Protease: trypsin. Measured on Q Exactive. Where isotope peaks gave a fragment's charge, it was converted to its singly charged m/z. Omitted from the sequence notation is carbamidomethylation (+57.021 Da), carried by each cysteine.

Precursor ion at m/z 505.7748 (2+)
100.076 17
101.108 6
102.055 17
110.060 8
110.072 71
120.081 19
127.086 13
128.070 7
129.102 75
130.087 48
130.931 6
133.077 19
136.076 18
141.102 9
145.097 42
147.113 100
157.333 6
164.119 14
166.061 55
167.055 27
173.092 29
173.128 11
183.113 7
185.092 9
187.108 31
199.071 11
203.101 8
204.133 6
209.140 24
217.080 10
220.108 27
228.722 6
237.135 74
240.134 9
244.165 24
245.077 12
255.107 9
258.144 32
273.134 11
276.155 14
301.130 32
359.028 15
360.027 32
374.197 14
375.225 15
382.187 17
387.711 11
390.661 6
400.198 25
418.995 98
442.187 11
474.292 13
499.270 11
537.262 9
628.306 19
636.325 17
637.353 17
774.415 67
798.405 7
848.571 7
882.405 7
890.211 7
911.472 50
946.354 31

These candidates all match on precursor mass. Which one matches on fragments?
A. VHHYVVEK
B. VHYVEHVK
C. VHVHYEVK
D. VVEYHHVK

A (VHHYVVEK). b and y ions with a match: 12 for A, 8 for B, 7 for C and 3 for D.

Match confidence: 99%
Peak labels: 147.113 = y1 | 276.155 = y2 | 375.225 = y3 | 474.292 = y4 | 637.353 = y5 | 774.415 = y6 | 387.711 = y6^2 | 911.472 = y7 | 237.135 = b2 | 374.197 = b3 | 537.262 = b4 | 636.325 = b5 | 129.102 = y1-18 | 130.087 = y1-17 | 258.144 = y2-18 | 209.140 = a2 | 273.134 = int. HY-28 | 301.130 = int. HY | 400.198 = int. HYV | 499.270 = int. HYVV | 101.108 = immonium K | 102.055 = immonium E | 110.072 = immonium H | 136.076 = immonium Y